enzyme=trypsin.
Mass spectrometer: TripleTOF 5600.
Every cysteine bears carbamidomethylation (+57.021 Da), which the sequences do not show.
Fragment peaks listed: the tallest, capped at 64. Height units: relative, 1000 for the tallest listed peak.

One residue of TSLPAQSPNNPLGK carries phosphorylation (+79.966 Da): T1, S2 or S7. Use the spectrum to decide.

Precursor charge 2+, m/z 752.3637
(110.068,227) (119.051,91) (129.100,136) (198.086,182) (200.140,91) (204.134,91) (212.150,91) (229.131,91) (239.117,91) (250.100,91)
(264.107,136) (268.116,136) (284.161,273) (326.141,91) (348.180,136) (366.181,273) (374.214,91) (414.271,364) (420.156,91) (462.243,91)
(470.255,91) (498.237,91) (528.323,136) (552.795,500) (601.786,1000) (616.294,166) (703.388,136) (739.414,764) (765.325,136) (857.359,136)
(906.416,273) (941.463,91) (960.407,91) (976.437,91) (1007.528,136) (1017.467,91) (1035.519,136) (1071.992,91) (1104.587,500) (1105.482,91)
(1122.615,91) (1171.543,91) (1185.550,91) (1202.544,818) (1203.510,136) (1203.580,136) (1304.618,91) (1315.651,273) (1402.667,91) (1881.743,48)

The site is S7: TSLPAQS[Phospho]PNNPLGK. Agreement with y11++ at 601.786, y8 at 906.416 and y11 at 1202.544 is found for S7 but not for S2. What is seen for y11++ at 601.786, y8 at 906.416 and y11 at 1202.544 fits S7 and does not fit T1.

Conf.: firm, 99%
Assigned peaks: 204.134 [y2], 414.271 [y4], 528.323 [y5], 739.414 [y7], 906.416 [y8], 1105.482 [y10], 1202.544 [y11], 601.786 [y11++], 1315.651 [y12], 1402.667 [y13], 470.255 [b5], 765.325 [b7], 1007.528 [y10-H3PO4], 1104.587 [y11-H3PO4], 1185.550 [y11-NH3], 552.795 [y11-H3PO4++], 284.161 [b3-H2O], 703.388 [p-H3PO4++]